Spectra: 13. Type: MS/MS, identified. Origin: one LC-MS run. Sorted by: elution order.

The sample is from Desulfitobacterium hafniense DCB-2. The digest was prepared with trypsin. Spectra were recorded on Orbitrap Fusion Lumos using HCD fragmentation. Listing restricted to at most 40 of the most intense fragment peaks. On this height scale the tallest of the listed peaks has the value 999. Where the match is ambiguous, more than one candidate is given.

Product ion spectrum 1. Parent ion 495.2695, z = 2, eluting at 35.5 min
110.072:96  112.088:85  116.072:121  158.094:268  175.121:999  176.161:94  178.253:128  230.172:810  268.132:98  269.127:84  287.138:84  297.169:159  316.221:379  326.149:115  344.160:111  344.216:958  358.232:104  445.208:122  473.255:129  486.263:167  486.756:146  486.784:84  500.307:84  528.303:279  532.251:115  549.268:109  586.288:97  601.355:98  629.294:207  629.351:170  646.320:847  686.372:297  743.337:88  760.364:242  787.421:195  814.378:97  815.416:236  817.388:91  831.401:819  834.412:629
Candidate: [+229.1629]-NPSTGER (almost certain)
Ion assignments:
175.121: y1
344.216: b1
646.320: y6
230.172: whole tag
316.221: a1
686.372: b5
528.303: b3
158.094: y1-NH3
815.416: b6
629.294: y6-NH3
787.421: a6
629.351: b4
486.263: p-H2O++
486.756: p-NH3++
445.208: y4-NH3
344.160: y3-NH3
549.268: y5
601.355: a4
112.088: immonium R-NH3
500.307: a3
287.138: y2-NH3

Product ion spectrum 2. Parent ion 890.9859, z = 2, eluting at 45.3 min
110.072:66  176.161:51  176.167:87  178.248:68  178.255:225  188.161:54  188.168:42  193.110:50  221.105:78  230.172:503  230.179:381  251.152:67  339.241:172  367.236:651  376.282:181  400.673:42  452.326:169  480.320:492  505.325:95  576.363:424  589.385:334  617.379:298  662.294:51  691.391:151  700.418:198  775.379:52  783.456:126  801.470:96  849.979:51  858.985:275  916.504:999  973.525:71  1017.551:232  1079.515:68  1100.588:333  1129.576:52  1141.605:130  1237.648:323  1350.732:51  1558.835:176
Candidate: [+229.1629]-HIHM[+15.9949]TPQDAEK[+229.1629] (almost certain)
Ion assignments:
916.504: y6
367.236: b1
230.172: whole tag
480.320: b2
576.363: y3
589.385: a3
1100.588: y8-CH4SO
1237.648: y9-CH4SO
617.379: b3
858.985: p-CH4SO++
1017.551: y7
700.418: b4-CH4SO
376.282: y1
339.241: a1
452.326: a2
691.391: y4
1141.605: b8-CH4SO
801.470: b5-CH4SO
505.325: y2
251.152: int IH
110.072: immonium H
1350.732: y10-CH4SO

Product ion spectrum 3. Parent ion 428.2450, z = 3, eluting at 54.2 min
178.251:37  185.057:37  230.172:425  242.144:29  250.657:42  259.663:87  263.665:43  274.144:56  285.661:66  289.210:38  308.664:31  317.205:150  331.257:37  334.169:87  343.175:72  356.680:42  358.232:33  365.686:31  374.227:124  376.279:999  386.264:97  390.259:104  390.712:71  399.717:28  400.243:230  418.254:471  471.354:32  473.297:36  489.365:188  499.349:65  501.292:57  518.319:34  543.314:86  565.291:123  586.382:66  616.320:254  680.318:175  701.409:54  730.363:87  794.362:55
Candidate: [+229.1629]-STM[+15.9949]DNIK[+229.1629] (almost certain)
Ion assignments:
376.279: y1
418.254: b2
230.172: whole tag
616.320: b4-CH4SO
400.243: b2-H2O
489.365: y2
680.318: b4
317.205: b1
565.291: b3
390.259: a2
730.363: b5-CH4SO
586.382: y3-NH3
501.292: b3-CH4SO
794.362: b5
701.409: y4-NH3
289.210: a1
471.354: y2-H2O

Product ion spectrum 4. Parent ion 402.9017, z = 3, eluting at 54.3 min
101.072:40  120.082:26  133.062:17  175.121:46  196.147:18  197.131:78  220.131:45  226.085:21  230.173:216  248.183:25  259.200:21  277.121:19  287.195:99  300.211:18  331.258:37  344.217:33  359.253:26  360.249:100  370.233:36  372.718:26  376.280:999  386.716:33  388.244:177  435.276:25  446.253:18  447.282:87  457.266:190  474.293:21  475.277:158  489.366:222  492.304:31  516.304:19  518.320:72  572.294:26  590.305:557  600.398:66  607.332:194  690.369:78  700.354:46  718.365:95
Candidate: [+229.1629]-RQEEFLR (highly likely)
Ion assignments:
175.121: y1
101.072: immonium Q
386.716: b4++
120.082: immonium F
435.276: y3

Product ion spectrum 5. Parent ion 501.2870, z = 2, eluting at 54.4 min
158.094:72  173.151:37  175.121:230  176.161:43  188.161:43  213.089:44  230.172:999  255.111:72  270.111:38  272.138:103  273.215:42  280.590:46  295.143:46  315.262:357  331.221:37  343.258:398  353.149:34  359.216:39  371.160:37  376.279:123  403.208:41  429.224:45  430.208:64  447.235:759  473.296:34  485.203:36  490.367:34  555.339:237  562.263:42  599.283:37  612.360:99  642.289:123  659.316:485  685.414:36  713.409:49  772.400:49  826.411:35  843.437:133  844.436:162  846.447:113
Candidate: [+229.1629]-IPDGTNR (almost certain)
Ion assignments:
230.172: whole tag
447.235: y4
659.316: y6
343.258: b1
315.262: a1
555.339: b3
175.121: y1
642.289: y6-NH3
272.138: y2-NH3
612.360: b4
158.094: y1-NH3
430.208: y4-NH3
713.409: b5
429.224: y4-H2O
213.089: int PD
562.263: y5
270.111: int PDG
371.160: int PDGT
685.414: a5
485.203: int PDGTN

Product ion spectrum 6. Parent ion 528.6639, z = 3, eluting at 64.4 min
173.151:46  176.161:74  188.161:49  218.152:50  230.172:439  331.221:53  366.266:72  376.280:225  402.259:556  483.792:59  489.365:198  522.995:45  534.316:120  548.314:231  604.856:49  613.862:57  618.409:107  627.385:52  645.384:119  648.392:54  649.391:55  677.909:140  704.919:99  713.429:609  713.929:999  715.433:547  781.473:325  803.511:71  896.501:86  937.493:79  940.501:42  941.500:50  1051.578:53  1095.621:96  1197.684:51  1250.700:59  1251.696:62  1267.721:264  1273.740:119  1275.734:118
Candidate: [+229.1629]-TK[+229.1629]DYEIK[+229.1629] (almost certain)
Ion assignments:
402.259: b3++
230.172: whole tag
781.473: y4
548.314: b5++
376.280: y1
489.365: y2
618.409: y3
1095.621: b5
896.501: y5
803.511: b3
483.792: b4++
331.221: b1
627.385: y6++
604.856: b6++

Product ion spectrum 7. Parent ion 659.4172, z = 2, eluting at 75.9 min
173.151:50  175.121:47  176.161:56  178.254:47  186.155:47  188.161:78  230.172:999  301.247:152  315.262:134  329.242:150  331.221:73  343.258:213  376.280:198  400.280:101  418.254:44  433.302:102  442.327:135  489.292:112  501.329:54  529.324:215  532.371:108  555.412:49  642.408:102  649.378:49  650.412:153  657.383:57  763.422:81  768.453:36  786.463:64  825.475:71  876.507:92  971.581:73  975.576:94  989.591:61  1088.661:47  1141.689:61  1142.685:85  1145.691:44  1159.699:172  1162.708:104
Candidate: [+229.1629]-IVLNSEGK[+229.1629] (almost certain)
Ion assignments:
230.172: whole tag
343.258: b1
376.280: y1
650.412: p-H2O++
442.327: b2
315.262: a1
433.302: y2
975.576: y7
876.507: y6
763.422: y5
649.378: y4
555.412: b3

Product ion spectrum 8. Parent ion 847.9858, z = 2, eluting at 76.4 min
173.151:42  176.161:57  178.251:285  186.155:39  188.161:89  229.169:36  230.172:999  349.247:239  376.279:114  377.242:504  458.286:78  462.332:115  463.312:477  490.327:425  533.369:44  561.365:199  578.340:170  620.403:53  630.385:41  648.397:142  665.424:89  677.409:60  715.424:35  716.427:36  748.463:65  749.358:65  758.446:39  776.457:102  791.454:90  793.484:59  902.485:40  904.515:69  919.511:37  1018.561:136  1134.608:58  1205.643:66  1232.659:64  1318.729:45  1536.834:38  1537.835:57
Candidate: [+229.1629]-FLASQQNVDSK[+229.1629] (almost certain)
Ion assignments:
230.172: whole tag
377.242: b1
463.312: y2
490.327: b2
349.247: a1
561.365: b3
578.340: y3
648.397: b4
1018.561: b7
462.332: a2
376.279: y1
776.457: b5
791.454: y5
904.515: b6
1205.643: y9
748.463: a5
1232.659: b9
677.409: y4
1134.608: y8
620.403: a4
1318.729: y10
533.369: a3
630.385: b4-H2O
902.485: y6-NH3
758.446: b5-H2O
919.511: y6

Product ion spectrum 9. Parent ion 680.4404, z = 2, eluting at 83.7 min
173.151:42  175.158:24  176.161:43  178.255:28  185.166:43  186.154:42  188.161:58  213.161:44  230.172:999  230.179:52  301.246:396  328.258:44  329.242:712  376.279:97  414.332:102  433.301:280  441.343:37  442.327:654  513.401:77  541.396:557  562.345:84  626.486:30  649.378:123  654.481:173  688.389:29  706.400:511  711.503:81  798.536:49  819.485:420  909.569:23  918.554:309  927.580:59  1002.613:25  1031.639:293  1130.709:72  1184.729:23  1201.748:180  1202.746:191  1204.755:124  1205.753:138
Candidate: [+229.1629]-VIVIGSEGK[+229.1629] (almost certain)
Ion assignments:
230.172: whole tag
329.242: b1
442.327: b2
541.396: b3
706.400: y5
819.485: y6
301.246: a1
918.554: y7
1031.639: y8
433.301: y2
654.481: b4
649.378: y4
414.332: a2
376.279: y1
562.345: y3
711.503: b5
513.401: a3
927.580: b7
798.536: b6
213.161: int IV
185.166: int IV-CO
626.486: a4
688.389: y5-H2O
909.569: b7-H2O

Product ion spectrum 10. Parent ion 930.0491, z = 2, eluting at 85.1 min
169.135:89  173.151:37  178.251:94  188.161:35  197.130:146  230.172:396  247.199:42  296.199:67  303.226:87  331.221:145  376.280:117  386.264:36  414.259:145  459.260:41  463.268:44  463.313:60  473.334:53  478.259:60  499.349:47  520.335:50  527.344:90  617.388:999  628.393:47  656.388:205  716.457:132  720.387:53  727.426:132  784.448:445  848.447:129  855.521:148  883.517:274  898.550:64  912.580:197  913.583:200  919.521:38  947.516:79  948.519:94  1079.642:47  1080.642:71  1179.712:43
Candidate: [+229.1629]-TM[+15.9949]IEAGVPVVPGSK[+229.1629] (almost certain)
Ion assignments:
617.388: y4
784.448: b6-CH4SO
230.172: whole tag
883.517: b7-CH4SO
656.388: b4-CH4SO
913.583: y7 isotope
912.580: y7
414.259: b2-CH4SO
331.221: b1
716.457: y5
727.426: b5-CH4SO
848.447: b6
376.280: y1
948.519: b7 isotope
527.344: b3-CH4SO
303.226: a1
947.516: b7
296.199: int VPV
478.259: b2
463.313: y2
720.387: b4
520.335: y3
1079.642: b9-CH4SO
919.521: a7

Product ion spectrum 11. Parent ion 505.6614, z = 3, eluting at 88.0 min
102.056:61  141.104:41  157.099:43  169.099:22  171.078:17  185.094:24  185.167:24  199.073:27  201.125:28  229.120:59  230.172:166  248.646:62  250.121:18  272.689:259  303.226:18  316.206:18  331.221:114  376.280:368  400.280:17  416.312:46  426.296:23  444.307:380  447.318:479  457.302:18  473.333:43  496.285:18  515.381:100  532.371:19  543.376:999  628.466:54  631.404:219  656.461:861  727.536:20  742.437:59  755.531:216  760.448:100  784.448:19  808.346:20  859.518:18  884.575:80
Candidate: [+229.1629]-TLVIVESPAK[+229.1629] (almost certain)
Ion assignments:
543.376: b3
656.461: b4
447.318: y2
444.307: b2
376.280: y1
272.689: y3++
631.404: y4
755.531: b5
230.172: whole tag
331.221: b1
760.448: y5
515.381: a3
884.575: b6
102.056: immonium E
229.120: int VE
742.437: y5-H2O
628.466: a4
416.312: a2
157.099: int SP-CO
141.104: int PA-CO
201.125: int VE-CO
185.094: int SP
426.296: b2-H2O
169.099: int PA
727.536: a5
303.226: a1
859.518: y6
316.206: y4++

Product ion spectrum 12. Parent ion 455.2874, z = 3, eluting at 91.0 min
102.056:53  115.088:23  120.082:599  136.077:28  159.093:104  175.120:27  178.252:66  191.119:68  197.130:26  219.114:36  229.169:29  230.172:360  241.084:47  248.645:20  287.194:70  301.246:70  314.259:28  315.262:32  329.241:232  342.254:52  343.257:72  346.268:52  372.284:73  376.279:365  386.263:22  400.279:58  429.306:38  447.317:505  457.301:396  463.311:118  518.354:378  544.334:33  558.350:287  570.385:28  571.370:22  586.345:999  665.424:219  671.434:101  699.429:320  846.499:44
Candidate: [+229.1629]-VQEIFAAK[+229.1629] (almost certain)
Ion assignments:
586.345: b3
120.082: immonium F
447.317: y2
457.301: b2
518.354: y3
376.279: y1
230.172: whole tag
699.429: b4
558.350: a3
329.241: b1
665.424: y4
671.434: a4
301.246: a1
191.119: int FA-CO
102.056: immonium E
846.499: b5
429.306: a2
219.114: int FA

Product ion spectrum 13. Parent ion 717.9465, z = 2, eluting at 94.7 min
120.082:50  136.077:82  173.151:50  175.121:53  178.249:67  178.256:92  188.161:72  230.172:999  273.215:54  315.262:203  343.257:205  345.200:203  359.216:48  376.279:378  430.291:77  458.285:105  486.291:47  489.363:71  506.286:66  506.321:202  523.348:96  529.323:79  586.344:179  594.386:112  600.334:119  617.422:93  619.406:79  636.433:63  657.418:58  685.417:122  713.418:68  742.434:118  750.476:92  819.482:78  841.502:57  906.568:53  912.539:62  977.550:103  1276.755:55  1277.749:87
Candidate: [+229.1629]-DLAGVGVAFK[+229.1629] (almost certain)
Ion assignments:
230.172: whole tag
376.279: y1
345.200: b1
506.321: y2-NH3
586.344: b4
685.417: b5
742.434: b6
594.386: y3
458.285: b2
523.348: y2
750.476: y5
529.323: b3
430.291: a2
912.539: b8
657.418: a5
841.502: b7
906.568: y7
120.082: immonium F